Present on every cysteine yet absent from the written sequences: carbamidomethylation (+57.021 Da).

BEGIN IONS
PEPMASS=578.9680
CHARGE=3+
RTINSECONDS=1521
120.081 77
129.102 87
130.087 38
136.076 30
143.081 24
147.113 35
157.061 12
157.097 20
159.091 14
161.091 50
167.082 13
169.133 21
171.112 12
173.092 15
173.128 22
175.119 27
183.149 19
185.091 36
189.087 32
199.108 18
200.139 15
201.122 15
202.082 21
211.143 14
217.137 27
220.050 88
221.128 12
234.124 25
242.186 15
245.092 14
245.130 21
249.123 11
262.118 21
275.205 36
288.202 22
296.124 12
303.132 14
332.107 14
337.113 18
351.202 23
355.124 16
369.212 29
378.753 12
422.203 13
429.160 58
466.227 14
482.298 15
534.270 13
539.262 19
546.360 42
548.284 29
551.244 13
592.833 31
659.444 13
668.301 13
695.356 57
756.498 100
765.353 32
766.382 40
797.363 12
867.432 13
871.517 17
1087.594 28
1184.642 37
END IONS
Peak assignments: 120.081 immonium F | 129.102 y1-H2O | 130.087 y1-NH3 | 147.113 y1 | 161.091 a2 | 189.087 b2 | 275.205 y2 | 303.132 b3 | 332.107 int SED | 369.212 int PLSA | 378.753 y7++ | 429.160 int PSED | 482.298 int PLSAI | 546.360 y5 | 551.244 b5 | 592.833 y11++ | 659.444 y6 | 756.498 y7 | 871.517 y8 | 1087.594 y10 | 1184.642 y11
ID: TSNFTPSEDPLSAIKK (prob. 99%)
Modifications: none
Theoretical neutral mass: 1733.8836 Da
Precursor error: -0.8 ppm
Bonds covered: 10 of 15
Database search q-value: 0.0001

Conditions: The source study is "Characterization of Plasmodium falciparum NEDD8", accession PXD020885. The sample was sourced from Saccharomyces cerevisiae. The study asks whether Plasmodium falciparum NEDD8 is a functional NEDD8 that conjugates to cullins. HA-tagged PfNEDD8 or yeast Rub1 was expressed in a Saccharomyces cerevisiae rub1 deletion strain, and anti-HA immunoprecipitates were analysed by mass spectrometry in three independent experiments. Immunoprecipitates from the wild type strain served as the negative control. Recorded for this sample: strain: BY4741; material: anti-HA immunoprecipitate of cell lysate; genotype: rub1 deletion expressing HA-tagged P. falciparum NEDD8; treatment: anti-HA immunoprecipitation; medium: YPD; extract: in-gel tryptic digest. Protein cleavage by trypsin. Spectra were acquired by HCD fragmentation; the instrument was Q Exactive HF.